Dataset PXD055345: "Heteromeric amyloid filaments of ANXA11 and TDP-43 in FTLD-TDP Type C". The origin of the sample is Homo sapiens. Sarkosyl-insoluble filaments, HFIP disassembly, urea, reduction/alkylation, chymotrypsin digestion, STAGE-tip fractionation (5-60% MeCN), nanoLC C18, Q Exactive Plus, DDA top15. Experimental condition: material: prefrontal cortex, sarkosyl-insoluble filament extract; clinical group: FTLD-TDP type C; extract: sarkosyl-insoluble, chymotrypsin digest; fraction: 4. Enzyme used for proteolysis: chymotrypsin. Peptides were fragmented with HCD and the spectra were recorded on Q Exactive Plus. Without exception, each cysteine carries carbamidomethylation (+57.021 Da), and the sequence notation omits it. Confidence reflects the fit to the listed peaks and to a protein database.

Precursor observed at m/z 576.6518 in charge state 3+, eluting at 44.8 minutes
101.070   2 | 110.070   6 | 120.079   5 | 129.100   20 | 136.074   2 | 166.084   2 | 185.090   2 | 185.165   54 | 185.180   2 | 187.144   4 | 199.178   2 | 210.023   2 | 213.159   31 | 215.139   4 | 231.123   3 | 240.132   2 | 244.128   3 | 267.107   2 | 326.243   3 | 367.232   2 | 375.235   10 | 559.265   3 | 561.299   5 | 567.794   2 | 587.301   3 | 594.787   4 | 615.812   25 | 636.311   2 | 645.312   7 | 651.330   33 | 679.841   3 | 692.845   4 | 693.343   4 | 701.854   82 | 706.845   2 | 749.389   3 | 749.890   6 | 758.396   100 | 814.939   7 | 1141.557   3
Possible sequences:
  VIITAGARQQEGESRL (very high, 99%)
PTMs: none | Molecular formula: C72H126N24O25 | Calculated monoisotopic mass: 1726.9326 Da | Mass error: +0.6 ppm | Protein match: L-lactate dehydrogenase A chain (LDHA, P00338) | Observed mass: 1726.934 Da | Order not fixed by the main ion series: A7-E11, G12-E13, S14-L16
Ions assigned:
y3	375.235
y5	561.299
y10++	587.301
y11++	615.812
y12++	651.330
y13++	701.854
y14++	758.396
y15++	814.939
b2	213.159
b3	326.243
y4-NH3++	244.128
y13-H2O++	692.845
y13-NH3++	693.343
y14-H2O++	749.389
y14-NH3++	749.890
a2	185.165
int(IT-CO)	187.144
int(IT)	215.139
imm(Q)	101.070